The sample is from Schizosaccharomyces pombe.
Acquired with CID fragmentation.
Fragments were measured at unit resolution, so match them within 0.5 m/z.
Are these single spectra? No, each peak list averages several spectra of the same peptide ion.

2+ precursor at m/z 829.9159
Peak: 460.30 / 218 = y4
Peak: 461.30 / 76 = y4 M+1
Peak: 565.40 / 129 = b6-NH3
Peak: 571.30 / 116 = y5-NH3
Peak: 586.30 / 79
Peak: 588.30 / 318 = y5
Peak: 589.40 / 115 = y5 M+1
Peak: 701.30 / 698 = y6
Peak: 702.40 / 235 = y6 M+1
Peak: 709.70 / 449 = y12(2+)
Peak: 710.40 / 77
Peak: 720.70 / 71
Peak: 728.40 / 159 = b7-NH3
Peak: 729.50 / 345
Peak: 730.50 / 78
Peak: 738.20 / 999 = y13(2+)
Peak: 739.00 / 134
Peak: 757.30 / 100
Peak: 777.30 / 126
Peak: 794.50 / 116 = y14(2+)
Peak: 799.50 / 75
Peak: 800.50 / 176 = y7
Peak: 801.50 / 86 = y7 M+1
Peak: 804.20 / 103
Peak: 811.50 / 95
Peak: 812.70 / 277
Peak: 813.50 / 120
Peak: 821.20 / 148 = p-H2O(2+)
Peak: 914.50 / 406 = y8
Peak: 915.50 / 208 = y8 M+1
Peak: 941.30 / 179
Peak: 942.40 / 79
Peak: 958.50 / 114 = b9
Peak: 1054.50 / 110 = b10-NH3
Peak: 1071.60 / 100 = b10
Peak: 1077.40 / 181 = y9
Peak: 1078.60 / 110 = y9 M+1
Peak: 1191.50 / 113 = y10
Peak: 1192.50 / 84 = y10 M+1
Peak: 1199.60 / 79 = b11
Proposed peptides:
1) AIGPENYNVLQNNGR (0.99)
Molecular formula: C70H111N23O24
Theoretical neutral mass: 1657.8172 Da
Bond coverage: 10 of 14
Protein match: Adenosine 5'-monophosphoramidase hnt1 (hnt1, O94586)
Residues: 70-84
Organism: Schizosaccharomyces pombe
Stretches of unproven order: P4-E5, N12-R15